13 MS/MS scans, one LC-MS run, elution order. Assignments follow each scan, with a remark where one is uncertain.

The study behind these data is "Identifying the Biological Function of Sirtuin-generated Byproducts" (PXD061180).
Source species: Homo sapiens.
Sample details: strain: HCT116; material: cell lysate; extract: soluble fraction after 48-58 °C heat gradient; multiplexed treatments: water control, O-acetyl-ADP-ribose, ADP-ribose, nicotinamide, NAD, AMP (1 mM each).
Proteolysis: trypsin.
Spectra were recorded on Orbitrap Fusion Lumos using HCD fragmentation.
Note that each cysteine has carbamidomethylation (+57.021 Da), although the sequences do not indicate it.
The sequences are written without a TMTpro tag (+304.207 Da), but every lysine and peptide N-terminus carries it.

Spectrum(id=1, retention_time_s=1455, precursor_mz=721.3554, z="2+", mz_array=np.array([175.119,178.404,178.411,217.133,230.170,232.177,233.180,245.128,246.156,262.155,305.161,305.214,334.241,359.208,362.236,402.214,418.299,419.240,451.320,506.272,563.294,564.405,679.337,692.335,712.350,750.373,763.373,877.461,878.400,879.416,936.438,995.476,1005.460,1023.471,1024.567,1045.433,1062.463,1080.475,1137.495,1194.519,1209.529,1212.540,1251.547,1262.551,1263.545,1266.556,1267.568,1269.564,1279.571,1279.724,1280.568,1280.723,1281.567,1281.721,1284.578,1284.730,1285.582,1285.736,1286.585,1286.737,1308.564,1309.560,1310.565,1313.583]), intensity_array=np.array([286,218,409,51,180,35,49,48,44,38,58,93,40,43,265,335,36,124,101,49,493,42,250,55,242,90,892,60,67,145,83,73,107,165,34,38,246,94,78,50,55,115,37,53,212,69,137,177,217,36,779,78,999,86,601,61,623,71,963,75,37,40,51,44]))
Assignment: GW[Oxidation]DAEGSPFR
P(correct): 90%
Calculated monoisotopic mass: 1440.6958 Da
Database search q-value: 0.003
From protein: NudC domain-containing protein 3 (NUDCD3, Q8IVD9)
Observed mass: 1440.696 Da
Labelled peaks: y7 at 763.373 | y5 at 563.294 | y3-NH3 at 402.214 | y1 at 175.119 | b1 at 362.236 | b3 at 679.337 | y9-H2O at 1062.463 | p-H2O^2+ at 712.350 | b7 at 1023.471 | b5 at 879.416 | y3 at 419.240 | b7-H2O at 1005.460 | y9 at 1080.475 | whole tag at 305.214 | b4 at 750.373 | b6 at 936.438 | a7 at 995.476 | y8 at 878.400 | y2-NH3 at 305.161 | y6 at 692.335 | y4 at 506.272 | a1 at 334.241

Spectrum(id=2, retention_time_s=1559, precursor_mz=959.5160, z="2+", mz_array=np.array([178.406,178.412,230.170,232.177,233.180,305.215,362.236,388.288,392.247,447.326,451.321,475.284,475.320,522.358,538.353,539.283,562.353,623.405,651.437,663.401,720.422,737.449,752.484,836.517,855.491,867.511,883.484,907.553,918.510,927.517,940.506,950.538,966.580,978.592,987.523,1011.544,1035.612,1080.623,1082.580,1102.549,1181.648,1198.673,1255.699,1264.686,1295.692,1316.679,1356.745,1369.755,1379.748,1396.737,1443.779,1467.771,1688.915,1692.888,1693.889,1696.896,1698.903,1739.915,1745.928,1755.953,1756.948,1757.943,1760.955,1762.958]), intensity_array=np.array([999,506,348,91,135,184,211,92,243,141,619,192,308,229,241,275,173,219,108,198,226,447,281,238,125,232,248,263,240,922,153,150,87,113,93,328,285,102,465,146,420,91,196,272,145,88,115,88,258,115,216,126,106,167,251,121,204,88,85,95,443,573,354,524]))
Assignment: SM[Oxidation]PW[Oxidation]NVDTLSK
P(correct): 70%
Next best: SM[Oxidation]P[Oxidation]WNVDTLSK (confidence 5%)
Same sequence; the site is what is uncertain.
Observed mass: 1917.017 Da
Labelled peaks (first sequence): p-CH4SO^2+ at 927.517 | y1 at 451.321 | y4 at 752.484 | b2 at 539.283 | y8-H2O at 1264.686 | y9 at 1379.748 | b1 at 392.247 | y2 at 538.353 | y5 at 867.511 | y6-NH3^2+ at 475.284 | whole tag at 305.215 | b7-CH4SO at 1102.549 | y3 at 651.437 | y7 at 1080.623 | b6-CH4SO at 987.523 | b9-CH4SO at 1316.679 | y6 at 966.580

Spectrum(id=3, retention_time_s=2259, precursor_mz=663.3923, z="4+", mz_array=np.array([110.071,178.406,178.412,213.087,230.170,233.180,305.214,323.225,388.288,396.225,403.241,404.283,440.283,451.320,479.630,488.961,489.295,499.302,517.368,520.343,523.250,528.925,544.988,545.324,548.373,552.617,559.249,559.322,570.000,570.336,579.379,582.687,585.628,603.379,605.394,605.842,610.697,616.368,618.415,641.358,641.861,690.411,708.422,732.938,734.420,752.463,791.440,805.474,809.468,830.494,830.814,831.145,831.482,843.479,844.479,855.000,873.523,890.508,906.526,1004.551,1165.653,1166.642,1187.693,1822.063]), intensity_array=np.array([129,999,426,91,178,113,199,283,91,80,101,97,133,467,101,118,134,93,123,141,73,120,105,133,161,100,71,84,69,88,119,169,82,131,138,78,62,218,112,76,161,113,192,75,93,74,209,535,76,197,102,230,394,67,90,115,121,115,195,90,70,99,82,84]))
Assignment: NLAMGVNLTSM[Oxidation]SKILK with an M+2 precursor
P(correct): 50%
Next best: NLAMGVN[Deamidated]LTSM[Oxidation]SKILK with an M+1 precursor (confidence 15%)
The extra dalton could be deamidation or an isotope peak.
Observed mass: 2649.540 Da (M+2 peak)
Labelled peaks (first sequence): y1 at 451.320 | b5 at 791.440 | whole tag at 305.214 | b3 at 603.379 | b6 at 890.508 | b4 at 734.420 | b7 at 1004.551

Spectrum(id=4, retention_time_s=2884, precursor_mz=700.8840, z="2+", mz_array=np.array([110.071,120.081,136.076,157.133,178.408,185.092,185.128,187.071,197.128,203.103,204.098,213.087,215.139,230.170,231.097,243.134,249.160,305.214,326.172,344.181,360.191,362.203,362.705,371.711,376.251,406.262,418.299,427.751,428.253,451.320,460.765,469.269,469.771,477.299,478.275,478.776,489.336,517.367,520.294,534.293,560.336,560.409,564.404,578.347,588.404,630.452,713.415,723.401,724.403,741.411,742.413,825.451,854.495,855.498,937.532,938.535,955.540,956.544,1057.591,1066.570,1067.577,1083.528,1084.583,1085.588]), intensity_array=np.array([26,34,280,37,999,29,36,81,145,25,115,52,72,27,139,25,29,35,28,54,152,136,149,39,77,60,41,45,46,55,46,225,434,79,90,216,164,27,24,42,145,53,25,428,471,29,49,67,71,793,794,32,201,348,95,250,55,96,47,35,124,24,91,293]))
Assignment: TATYITELAN
P(correct): 99%
Calculated monoisotopic mass: 1399.7520 Da
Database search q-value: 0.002
From protein: Aurora kinase A (AURKA, O14965)
Observed mass: 1399.753 Da
Labelled peaks: b4 at 741.411 | b3 at 578.347 | Imm-Y at 136.076 | b5 at 854.495 | b3-H2O at 560.336 | y2 at 204.098 | b6-H2O at 937.532 | b7 at 1084.583 | y2-NH3 at 187.071 | b2 at 477.299 | b4-H2O at 723.401 | b1 at 406.262 | b6 at 955.540 | int. ITE at 344.181 | a4 at 713.415 | b7-H2O at 1066.570 | whole tag at 305.214 | int. ITE-H2O at 326.172

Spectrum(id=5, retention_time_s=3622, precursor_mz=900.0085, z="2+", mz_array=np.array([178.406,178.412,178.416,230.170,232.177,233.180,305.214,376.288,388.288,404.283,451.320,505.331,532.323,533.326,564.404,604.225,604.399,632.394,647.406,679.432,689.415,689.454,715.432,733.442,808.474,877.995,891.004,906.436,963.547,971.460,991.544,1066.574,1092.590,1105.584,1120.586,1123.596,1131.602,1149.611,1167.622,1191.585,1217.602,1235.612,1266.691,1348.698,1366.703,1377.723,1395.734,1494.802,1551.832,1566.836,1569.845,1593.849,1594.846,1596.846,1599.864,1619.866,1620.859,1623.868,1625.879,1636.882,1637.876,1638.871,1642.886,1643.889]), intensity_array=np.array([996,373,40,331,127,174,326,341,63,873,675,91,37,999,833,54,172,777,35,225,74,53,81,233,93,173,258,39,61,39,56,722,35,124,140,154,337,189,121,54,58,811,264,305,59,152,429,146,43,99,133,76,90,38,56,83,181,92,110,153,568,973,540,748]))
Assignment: VEVTE[Dehydrated]FEDIK
P(correct): 85%
Calculated monoisotopic mass: 1798.0010 Da
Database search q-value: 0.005
Observed mass: 1798.002 Da
Labelled peaks: b2 at 533.326 | b1 at 404.283 | y2 at 564.404 | b8 at 1235.612 | b3 at 632.394 | y6 at 1066.574 | y1 at 451.320 | y9 at 1395.734 | a1 at 376.288 | whole tag at 305.214 | b9 at 1348.698 | y8 at 1266.691 | p-H2O^2+ at 891.004 | b4 at 733.442 | y3 at 679.432 | y7-H2O at 1149.611 | a3 at 604.399 | y9-H2O at 1377.723 | b7 at 1120.586 | y7 at 1167.622 | y4 at 808.474 | a2 at 505.331 | b4-H2O at 715.432 | a6 at 963.547 | b8-H2O at 1217.602 | b6 at 991.544 | a7 at 1092.590

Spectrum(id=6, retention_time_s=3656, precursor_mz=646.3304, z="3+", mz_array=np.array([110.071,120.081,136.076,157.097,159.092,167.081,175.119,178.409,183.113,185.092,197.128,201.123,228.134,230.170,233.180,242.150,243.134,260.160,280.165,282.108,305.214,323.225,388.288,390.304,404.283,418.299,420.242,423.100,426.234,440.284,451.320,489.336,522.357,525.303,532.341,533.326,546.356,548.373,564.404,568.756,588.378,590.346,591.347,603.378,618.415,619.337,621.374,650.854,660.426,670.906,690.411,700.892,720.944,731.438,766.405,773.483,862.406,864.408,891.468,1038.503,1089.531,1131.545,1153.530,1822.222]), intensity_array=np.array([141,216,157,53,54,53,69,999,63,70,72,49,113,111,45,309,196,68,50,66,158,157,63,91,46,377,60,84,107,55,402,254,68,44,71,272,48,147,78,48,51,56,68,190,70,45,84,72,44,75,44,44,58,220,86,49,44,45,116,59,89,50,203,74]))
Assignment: IANQCM[Oxidation]DPSLQVQL
P(correct): 99%
Calculated monoisotopic mass: 1935.9719 Da
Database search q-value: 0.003
From protein: Vacuolar protein sorting-associated protein 35 (VPS35, Q96QK1)
Observed mass: 1935.969 Da
Labelled peaks: b1 at 418.299 | y2-H2O at 242.150 | b2 at 489.336 | b4 at 731.438 | b7 at 1153.530 | y2-NH3 at 243.134 | b3 at 603.378 | whole tag at 305.214 | b5 at 891.468 | int. PSLQ at 426.234 | a1 at 390.304 | b7-CH4SO at 1089.531 | int. CM[Oxidation]D at 423.100 | y2 at 260.160 | b6 at 1038.503 | int. PSLQV at 525.303

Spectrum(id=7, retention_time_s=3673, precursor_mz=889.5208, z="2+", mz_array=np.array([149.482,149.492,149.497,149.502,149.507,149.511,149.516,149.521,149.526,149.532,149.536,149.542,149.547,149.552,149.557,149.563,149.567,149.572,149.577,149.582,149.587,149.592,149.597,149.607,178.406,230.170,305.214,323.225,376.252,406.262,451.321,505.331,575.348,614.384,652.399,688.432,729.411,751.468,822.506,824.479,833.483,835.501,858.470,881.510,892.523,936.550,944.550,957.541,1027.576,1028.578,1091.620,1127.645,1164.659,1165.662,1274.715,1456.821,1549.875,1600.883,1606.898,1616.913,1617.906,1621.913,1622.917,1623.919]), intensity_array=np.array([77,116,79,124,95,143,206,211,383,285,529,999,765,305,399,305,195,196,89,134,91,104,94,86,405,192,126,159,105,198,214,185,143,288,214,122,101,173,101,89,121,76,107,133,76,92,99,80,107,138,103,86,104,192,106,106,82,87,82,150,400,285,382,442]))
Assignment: TVFVANLDYK
P(correct): 90%
Calculated monoisotopic mass: 1777.0271 Da
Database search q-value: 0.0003
From protein: Heterogeneous nuclear ribonucleoprotein M (HNRNPM, P52272)
Observed mass: 1777.027 Da
Labelled peaks: y2 at 614.384 | b3 at 652.399 | y1 at 451.321 | b1 at 406.262 | b2 at 505.331 | b4 at 751.468 | whole tag at 305.214 | y6 at 1027.576 | b8 at 1164.659 | b5 at 822.506 | y3 at 729.411 | b6 at 936.550 | y4-H2O at 824.479

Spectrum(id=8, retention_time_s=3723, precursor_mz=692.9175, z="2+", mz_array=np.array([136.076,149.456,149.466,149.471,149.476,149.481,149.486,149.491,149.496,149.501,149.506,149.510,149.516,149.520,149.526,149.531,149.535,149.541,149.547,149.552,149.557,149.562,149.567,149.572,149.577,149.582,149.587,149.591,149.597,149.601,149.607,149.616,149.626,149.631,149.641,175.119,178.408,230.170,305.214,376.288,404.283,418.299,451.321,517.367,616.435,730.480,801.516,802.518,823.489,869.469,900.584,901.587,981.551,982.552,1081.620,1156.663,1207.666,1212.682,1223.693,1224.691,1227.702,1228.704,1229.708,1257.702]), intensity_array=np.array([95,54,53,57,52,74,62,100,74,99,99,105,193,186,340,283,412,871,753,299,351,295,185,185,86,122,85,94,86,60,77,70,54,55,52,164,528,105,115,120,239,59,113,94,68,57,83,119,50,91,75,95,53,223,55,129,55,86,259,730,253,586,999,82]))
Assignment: VLVNAVYFR
P(correct): 85%
Calculated monoisotopic mass: 1383.8199 Da
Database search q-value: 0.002
From protein: Serpin B6 (SERPINB6, P35237)
Observed mass: 1383.820 Da
Labelled peaks: b1 at 404.283 | y1 at 175.119 | a1 at 376.288 | whole tag at 305.214 | Imm-Y at 136.076 | b2 at 517.367 | b5 at 801.516 | b6 at 900.584 | b3 at 616.435 | b4 at 730.480 | y8 at 981.551

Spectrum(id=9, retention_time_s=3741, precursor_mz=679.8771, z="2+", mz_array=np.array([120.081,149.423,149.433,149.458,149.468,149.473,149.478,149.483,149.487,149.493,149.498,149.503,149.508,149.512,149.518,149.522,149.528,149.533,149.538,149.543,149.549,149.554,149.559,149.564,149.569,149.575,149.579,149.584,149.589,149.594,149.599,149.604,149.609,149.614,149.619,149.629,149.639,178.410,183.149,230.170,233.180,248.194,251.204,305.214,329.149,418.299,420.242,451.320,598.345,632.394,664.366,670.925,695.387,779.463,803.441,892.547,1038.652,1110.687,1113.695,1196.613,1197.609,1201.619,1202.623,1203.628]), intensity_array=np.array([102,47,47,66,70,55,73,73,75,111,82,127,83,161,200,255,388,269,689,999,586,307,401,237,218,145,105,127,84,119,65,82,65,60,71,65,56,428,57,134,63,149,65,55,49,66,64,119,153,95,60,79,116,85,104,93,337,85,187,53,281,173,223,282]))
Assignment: unknown
Observed mass: 1357.740 Da

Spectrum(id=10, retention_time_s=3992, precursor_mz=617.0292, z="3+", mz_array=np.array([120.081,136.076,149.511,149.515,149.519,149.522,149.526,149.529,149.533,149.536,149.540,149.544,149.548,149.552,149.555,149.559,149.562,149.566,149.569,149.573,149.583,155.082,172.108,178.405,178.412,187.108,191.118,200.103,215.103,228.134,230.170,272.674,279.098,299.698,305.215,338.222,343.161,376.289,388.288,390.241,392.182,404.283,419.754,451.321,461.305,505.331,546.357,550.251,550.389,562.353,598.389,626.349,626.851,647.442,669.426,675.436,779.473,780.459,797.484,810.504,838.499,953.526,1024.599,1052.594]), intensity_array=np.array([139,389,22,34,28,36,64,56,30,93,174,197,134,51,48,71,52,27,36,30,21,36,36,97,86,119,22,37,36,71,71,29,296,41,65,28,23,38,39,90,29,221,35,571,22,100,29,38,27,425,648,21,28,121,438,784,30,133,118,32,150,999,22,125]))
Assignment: VTGLYDVQAFK
P(correct): 99%
Calculated monoisotopic mass: 1848.0642 Da
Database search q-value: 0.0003
From protein: Uridine 5'-monophosphate synthase (UMPS, P11172)
Observed mass: 1848.066 Da
Labelled peaks: b6 at 953.526 | b4 at 675.436 | y2 at 598.389 | y1 at 451.321 | y3 at 669.426 | b3 at 562.353 | Imm-Y at 136.076 | int. YD at 279.098 | b1 at 404.283 | b5 at 838.499 | Imm-F at 120.081 | y4-NH3 at 780.459 | b7 at 1052.594 | a4 at 647.442 | int. DV-CO at 187.108 | y4 at 797.484 | b2 at 505.331 | int. VQ at 228.134 | whole tag at 305.215 | y2^2+ at 299.698 | a1 at 376.289 | int. QA at 200.103 | int. QA-CO at 172.108 | int. DV at 215.103 | a5 at 810.504 | y4-H2O at 779.473 | int. LYD at 392.182 | int. DVQ at 343.161 | a7 at 1024.599

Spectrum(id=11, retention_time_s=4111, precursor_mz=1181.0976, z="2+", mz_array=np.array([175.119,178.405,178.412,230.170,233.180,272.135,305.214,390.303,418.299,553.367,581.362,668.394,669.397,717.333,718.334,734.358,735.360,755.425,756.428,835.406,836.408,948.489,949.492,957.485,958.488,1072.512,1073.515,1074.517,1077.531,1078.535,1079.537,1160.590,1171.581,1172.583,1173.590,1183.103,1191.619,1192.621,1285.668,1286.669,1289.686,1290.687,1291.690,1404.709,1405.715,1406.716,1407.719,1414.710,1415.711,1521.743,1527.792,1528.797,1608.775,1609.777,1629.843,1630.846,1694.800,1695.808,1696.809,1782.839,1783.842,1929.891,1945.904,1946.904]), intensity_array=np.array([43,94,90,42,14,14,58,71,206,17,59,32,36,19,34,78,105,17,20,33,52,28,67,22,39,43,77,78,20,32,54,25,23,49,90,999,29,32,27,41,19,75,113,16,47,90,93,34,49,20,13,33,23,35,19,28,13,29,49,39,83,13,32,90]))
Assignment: LYSSSDDVIELTPSNFNR
P(correct): 99%
Calculated monoisotopic mass: 2360.1821 Da
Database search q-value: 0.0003
From protein: Protein disulfide-isomerase A6 (PDIA6, Q15084)
Observed mass: 2360.181 Da
Labelled peaks: b1 at 418.299 | y10-NH3 at 1173.590 | y6 at 734.358 | a1 at 390.303 | b2 at 581.362 | whole tag at 305.214 | p-NH3^2+ at 1172.583 | b7 at 1072.512 | y1 at 175.119 | y7 at 835.406 | b3 at 668.394 | y8 at 948.489 | b8 at 1171.581 | b6 at 957.485 | y9 at 1077.531 | y11 at 1289.686 | y6-NH3 at 717.333 | b4 at 755.425 | a2 at 553.367 | y12 at 1404.709 | y2-NH3 at 272.135

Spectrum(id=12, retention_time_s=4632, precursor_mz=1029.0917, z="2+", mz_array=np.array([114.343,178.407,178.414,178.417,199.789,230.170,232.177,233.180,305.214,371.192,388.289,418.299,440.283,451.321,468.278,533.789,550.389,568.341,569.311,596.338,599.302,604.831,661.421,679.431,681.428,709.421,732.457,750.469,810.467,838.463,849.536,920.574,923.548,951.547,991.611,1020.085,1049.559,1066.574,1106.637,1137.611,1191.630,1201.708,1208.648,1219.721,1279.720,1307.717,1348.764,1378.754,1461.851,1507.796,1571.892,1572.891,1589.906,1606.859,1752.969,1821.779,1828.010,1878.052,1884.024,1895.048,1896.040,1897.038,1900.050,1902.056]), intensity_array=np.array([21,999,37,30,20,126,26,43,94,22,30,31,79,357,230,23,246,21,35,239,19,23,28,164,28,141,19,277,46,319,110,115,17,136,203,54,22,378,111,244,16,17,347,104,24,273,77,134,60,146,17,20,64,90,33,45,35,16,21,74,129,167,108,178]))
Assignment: YQLELDAAVAEVK
P(correct): 99%
Calculated monoisotopic mass: 2056.1702 Da
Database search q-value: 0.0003
From protein: NudC domain-containing protein 1 (NUDCD1, Q96RS6)
Observed mass: 2056.169 Da
Labelled peaks: b6 at 1066.574 | y1 at 451.321 | b8 at 1208.648 | b4 at 838.463 | y4 at 750.469 | b9 at 1307.717 | y2 at 550.389 | b7 at 1137.611 | b2 at 596.338 | b1 at 468.278 | y7 at 991.611 | y3 at 679.431 | b11 at 1507.796 | b3 at 709.421 | b5 at 951.547 | b10 at 1378.754 | y6 at 920.574 | y8 at 1106.637 | y5 at 849.536 | y9 at 1219.721 | whole tag at 305.214 | b12 at 1606.859 | a1 at 440.283 | y10 at 1348.764 | y12 at 1589.906 | y11 at 1461.851 | p-H2O^2+ at 1020.085 | a4 at 810.467 | y3-H2O at 661.421 | a3 at 681.428 | a9 at 1279.720 | int. QLE at 371.192 | a2 at 568.341 | y12-NH3 at 1572.891 | y4-H2O at 732.457 | y12-H2O at 1571.892 | y9-H2O at 1201.708 | a5 at 923.548 | b8-NH3 at 1191.630

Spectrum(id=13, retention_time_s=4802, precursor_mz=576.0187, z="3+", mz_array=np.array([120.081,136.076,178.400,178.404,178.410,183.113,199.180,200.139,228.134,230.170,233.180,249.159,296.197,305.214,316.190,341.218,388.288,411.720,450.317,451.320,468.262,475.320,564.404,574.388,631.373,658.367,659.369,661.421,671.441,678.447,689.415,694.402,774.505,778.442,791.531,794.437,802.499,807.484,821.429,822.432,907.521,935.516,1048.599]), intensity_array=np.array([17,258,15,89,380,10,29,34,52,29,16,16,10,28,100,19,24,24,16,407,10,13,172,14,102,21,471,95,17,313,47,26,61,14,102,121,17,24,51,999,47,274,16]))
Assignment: SD[Dehydrated]GIYIINLK
P(correct): 55%
Next best: S[Dehydrated]DGIYIINLK (confidence 35%)
Same sequence; the site is what is uncertain.
Observed mass: 1725.034 Da
Labelled peaks (first sequence): b5 at 822.432 | b4 at 659.369 | y1 at 451.320 | y3 at 678.447 | b6 at 935.516 | Imm-Y at 136.076 | y2 at 564.404 | a5 at 794.437 | a4 at 631.373 | y4 at 791.531 | y3-NH3 at 661.421 | y4-NH3 at 774.505 | int. IN at 228.134 | a6 at 907.521 | int. IN-CO at 200.139 | whole tag at 305.214 | int. IIN at 341.218 | b7 at 1048.599